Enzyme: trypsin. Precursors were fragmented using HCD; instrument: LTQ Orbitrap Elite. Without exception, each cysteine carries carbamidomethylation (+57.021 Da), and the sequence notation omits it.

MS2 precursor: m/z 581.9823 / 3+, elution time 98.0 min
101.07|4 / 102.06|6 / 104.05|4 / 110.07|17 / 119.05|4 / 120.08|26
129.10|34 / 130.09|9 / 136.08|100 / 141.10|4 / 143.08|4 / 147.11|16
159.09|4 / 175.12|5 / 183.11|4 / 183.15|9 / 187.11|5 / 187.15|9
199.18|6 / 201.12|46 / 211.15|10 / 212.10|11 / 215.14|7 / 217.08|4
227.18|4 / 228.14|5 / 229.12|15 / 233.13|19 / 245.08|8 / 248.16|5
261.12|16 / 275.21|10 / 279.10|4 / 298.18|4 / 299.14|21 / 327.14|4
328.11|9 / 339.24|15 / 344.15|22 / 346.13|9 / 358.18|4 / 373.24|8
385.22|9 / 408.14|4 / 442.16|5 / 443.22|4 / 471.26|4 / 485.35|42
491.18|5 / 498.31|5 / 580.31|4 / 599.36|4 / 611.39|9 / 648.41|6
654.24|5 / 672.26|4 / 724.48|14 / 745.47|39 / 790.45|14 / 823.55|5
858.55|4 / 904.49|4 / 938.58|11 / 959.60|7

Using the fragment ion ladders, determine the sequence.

Precursor m/z = 581.9823, charge = 3+, neutral mass = 1742.925 Da.

y-ion series, C-terminus onward, starting at 19.018 (water plus a proton):
y1 147.11: +128.09 = K
y2 275.21: +128.10 = K
y4 485.35: +210.14 = possibly L/I + P
y5 648.41: +163.06 = Y
y6 745.47: +97.06 = P
y7 858.55: +113.08 = L/I
y8 959.60: +101.05 = T
From the last y ion up to MH+: 784.33 = an unresolved gap

Take a proton (1.007) as the start and read the b series from the N-terminus:
b2 327.14: +326.13 = a gap consistent with Y + Y
b3 442.16: +115.02 = D
b5 672.26: +230.10 = possibly E + T, or M + V

Given the precursor mass, the b ion at 672.26 and the y ion at 959.60 break bonds that are 113.08 apart: L/I

Partial sequence: {326.13}D{230.10}LTLPY{210.14}KK. Any L could be I.

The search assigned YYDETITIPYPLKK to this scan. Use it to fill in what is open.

- YY: calculated 326.127, observed 326.13
- ET: calculated 230.090, observed 230.10
- PL: calculated 210.137, observed 210.14
The whole peptide comes to 1742.913 Da, against 1742.925 measured.

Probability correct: 99%
Marked peaks: y1 147.11, y2 275.21, y4 485.35, y5 648.41, y6 745.47, y6^2+ 373.24, y7 858.55, y8 959.60, b2 327.14, b3 442.16, b5 672.26, y1-H2O 129.10, y1-NH3 130.09, b5-H2O 654.24, a2 299.14, DET-H2O internal 328.11, PLK internal 339.24, DET internal 346.13, PYP internal 358.18, YDE internal 408.14, IPYP internal 471.26, PYPLK internal 599.36, imm. E 102.06, imm. Y 136.08